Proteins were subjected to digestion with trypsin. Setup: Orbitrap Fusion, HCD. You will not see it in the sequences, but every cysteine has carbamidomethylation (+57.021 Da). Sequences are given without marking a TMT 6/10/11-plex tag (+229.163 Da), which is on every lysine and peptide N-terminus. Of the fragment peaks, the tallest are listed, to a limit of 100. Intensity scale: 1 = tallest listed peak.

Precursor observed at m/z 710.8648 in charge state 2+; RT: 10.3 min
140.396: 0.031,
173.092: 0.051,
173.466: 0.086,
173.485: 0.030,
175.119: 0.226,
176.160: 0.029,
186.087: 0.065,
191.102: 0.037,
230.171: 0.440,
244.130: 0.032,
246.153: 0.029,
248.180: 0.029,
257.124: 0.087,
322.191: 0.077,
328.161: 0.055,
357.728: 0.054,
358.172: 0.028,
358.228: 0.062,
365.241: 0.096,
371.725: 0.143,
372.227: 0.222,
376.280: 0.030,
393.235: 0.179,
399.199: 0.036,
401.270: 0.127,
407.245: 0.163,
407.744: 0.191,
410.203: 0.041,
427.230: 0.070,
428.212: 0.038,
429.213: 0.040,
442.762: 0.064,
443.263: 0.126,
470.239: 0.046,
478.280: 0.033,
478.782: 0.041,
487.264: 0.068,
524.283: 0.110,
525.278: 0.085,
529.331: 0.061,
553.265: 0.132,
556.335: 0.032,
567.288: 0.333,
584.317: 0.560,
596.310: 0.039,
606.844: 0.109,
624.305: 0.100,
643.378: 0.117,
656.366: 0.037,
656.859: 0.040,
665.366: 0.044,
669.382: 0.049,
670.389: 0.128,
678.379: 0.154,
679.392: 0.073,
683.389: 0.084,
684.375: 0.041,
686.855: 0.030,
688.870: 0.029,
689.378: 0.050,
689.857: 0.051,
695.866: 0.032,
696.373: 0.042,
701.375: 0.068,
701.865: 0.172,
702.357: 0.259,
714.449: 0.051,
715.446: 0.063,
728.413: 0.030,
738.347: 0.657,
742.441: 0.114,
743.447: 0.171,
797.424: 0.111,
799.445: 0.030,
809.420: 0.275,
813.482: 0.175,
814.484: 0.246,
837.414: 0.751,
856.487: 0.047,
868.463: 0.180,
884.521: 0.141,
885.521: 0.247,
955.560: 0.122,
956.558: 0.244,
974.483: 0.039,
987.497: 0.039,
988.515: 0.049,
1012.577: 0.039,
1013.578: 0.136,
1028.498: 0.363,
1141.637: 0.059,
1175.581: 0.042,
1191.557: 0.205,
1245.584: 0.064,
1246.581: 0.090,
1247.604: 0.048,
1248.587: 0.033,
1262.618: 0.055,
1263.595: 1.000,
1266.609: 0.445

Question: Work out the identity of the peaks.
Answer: 175.119 is y(1), 230.171 is intact tag, 246.153 is y(2), 365.241 is a(1), 393.235 is b(1), 410.203 is int PPGSA, 470.239 is y(5)-17, 487.264 is y(5), 553.265 is b(2), 567.288 is y(6)-17, 584.317 is y(6), 596.310 is a(3), 624.305 is b(3), 683.389 is y(7), 701.865 is precursor-18(2+), 702.357 is precursor-17(2+), 738.347 is b(4), 797.424 is y(8), 809.420 is a(5), 837.414 is b(5), 868.463 is y(9), 1028.498 is y(10), 1175.581 is b(9)

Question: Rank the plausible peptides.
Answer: YCANVPPGSAR
Match confidence: confident, 99%
Other contenders: none

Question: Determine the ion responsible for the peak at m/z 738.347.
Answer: The identity of the m/z 738.347 peak is b(4): the first 4 residues (YCAN), charge 1+.

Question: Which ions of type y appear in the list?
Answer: y1, y2, y5, y6, y7, y8, y9 and y10.